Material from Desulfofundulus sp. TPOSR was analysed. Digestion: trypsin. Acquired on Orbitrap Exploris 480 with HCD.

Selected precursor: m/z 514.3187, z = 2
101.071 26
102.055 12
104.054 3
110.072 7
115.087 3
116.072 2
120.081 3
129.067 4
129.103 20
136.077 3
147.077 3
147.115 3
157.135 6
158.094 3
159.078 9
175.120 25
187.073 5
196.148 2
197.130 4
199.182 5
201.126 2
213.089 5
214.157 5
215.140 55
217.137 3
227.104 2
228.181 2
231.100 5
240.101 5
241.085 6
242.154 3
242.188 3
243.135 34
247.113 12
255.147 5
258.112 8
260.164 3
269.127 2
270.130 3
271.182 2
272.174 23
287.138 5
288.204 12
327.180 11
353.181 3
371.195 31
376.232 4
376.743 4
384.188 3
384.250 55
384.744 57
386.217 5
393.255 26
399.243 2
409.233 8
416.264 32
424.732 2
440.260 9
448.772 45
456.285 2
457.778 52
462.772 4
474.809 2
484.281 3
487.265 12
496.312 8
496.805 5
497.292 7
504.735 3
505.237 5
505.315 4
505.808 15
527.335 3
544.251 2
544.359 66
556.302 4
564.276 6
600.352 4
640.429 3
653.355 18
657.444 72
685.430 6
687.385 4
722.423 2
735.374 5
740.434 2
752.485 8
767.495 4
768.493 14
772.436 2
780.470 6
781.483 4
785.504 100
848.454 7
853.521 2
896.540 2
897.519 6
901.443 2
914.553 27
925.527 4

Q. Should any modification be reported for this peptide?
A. Nope.

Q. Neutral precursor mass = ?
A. It comes to 1026.623 Da, via (m/z − 1.00728) × 2.

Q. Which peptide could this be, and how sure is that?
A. LEQLKQLR 0.99

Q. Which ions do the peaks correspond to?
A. 175.120 y1 | 288.204 y2 | 416.264 y3 | 544.359 y4 | 657.444 y5 | 785.504 y6 | 393.255 y6^2+ | 914.553 y7 | 457.778 y7^2+ | 243.135 b2 | 371.195 b3 | 484.281 b4 | 740.434 b6 | 853.521 b7 | 158.094 y1-NH3 | 527.335 y4-NH3 | 384.744 y6-NH3^2+ | 896.540 y7-H2O | 897.519 y7-NH3 | 448.772 y7-H2O^2+ | 353.181 b3-H2O | 722.423 b6-H2O | 215.140 a2 | 456.285 a4 | 505.315 prec-H2O^2+ | 505.808 prec-NH3^2+ | 214.157 int(QL-CO) | 240.101 int(EQ-H2O) | 242.154 int(QL) | 242.188 int(LK) | 258.112 int(EQ) | 101.071 immonium Q | 102.055 immonium E

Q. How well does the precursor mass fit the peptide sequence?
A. From the calculated m/z, 514.3166, an error of +4.1 ppm follows.

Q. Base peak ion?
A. Peak at m/z 785.504, assigned y6: the last 6 residues (QLKQLR), charge 1+.

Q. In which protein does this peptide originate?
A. Propionyl-CoA carboxylase beta chain (SAMN02745219_00417, A0A1M6BJH0, Desulfofundulus thermosubterraneus), residues 7 to 14.